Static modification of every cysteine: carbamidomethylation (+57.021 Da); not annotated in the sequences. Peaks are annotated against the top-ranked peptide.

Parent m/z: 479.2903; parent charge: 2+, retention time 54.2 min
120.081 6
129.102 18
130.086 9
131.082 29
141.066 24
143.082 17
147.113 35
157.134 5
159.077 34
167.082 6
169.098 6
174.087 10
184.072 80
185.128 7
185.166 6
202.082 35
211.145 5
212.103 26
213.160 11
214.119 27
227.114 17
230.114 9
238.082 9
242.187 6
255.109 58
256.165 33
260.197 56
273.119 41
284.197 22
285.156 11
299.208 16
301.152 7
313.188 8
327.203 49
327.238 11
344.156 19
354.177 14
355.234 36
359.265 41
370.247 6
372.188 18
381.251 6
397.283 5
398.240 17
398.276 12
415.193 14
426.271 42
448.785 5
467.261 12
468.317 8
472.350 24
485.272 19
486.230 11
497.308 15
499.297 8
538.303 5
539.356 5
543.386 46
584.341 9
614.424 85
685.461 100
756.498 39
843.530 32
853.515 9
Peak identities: 129.102: y1-H2O | 130.086: y1-NH3 | 131.082: SA-CO internal | 141.066: SA-H2O internal | 143.082: AA internal | 147.113: y1 | 157.134: AL-CO internal | 159.077: SA internal | 174.087: a2 | 184.072: b2-H2O | 185.128: AL internal | 185.166: LV-CO internal | 202.082: b2 | 212.103: SAA-H2O internal | 213.160: LV internal | 214.119: AAA internal | 230.114: SAA internal | 242.187: y2-H2O | 255.109: b3-H2O | 256.165: AAL internal | 260.197: y2 | 273.119: b3 | 284.197: ALV internal | 285.156: AAAA internal | 301.152: SAAA internal | 327.203: AAAL internal | 344.156: b4 | 355.234: AALV internal | 359.265: y3 | 397.283: ALVL internal | 415.193: b5 | 472.350: y4 | 486.230: b6 | 543.386: y5 | 614.424: y6 | 685.461: y7 | 756.498: y8 | 843.530: y9
What it could be:
1) [Carbamyl]-ASAAAALVLK (0.99)
Molecular formula: C42H76N12O13 | Explained intensity: 79% | Species: Homo sapiens | Neutral mass: 956.566 Da | Order taken from the database: none

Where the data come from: In terms of species, the sample is from Homo sapiens. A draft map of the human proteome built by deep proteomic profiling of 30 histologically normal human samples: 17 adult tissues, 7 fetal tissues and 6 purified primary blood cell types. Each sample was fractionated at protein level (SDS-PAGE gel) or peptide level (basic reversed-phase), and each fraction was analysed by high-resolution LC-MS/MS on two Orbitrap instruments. Sample details: clinical group: histologically normal; time: adult; material: monocytes; extract: basic reversed-phase peptide fractionation; method: basic reversed-phase fractionation, LTQ Orbitrap Elite; fraction: 26. Peptide fragmentation: HCD.